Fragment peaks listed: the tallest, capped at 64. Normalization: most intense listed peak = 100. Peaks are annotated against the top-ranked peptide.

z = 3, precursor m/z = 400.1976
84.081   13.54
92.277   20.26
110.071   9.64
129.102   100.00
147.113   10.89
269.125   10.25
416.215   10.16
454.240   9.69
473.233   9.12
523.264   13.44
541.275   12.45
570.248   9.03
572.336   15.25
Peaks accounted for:
129.102  y1-H2O
84.081  Imm-K-NH3
523.264  b5-H2O
541.275  b5
147.113  y1
269.125  b2-NH3
416.215  y4
454.240  b4
473.233  y5
570.248  y6-NH3
Peptide call: ERPASANGPGDK, 90%
Molecular formula: C48H79N17O19
Monoisotopic mass: 1197.5738 Da
Precursor error: -2.4 ppm
Cleavages seen: 5 of 11
Protein: Coatomer subunit alpha (COP1, B8C5Y5)
Protein positions: 326-337
Residues whose order the peaks leave open: E1-A4, A6-N7, P9-D11

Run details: Recorded for this sample: organism: Thalassiosira pseudonana; strain: CCMP1335; material: whole cells; treatment: zinc added (no cobalt); time: log phase; medium: EDTA-buffered trace metal seawater medium. The protease here was trypsin. Instrument used: Q Exactive.